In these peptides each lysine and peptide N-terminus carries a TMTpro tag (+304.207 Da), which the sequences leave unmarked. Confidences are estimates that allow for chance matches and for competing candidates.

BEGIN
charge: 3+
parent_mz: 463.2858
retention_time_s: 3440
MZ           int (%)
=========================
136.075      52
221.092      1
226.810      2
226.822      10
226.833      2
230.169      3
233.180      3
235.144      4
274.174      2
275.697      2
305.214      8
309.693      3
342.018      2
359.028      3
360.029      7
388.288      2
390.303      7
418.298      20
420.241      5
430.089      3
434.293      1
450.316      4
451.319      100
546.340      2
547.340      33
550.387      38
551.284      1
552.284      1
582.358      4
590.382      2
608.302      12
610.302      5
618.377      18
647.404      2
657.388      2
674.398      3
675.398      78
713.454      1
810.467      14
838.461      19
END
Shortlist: {"IEAGYVK": "confident, 99%"}
Monoisotopic mass: 1386.8368 Da
Precursor error: -0.9 ppm
Intensity explained: 83%
Bond coverage: 6 of 6
Measured neutral mass: 1386.836 Da
Fragment matches: {"136.075": "immonium Y", "221.092": "int GY", "275.697": "y_2^2+", "305.214": "tag ion", "390.303": "a_1", "418.298": "b_1", "434.293": "y_1-NH3", "451.319": "y_1", "547.340": "b_2", "550.387": "y_2", "590.382": "a_3", "618.377": "b_3", "647.404": "a_4", "657.388": "b_4-H2O", "675.398": "b_4", "713.454": "y_3", "810.467": "a_5", "838.461": "b_5"}

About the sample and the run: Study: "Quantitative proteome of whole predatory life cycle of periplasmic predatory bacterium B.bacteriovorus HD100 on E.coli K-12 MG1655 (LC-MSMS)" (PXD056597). This one is from Bdellovibrio bacteriovorus HD100. Experimental condition: strain: HD100 and K-12 MG1655; material: cell pellet; genotype: wild type; medium: Ca/HEPES buffer. Proteins were digested with trypsin. These spectra were measured on Orbitrap Fusion Lumos.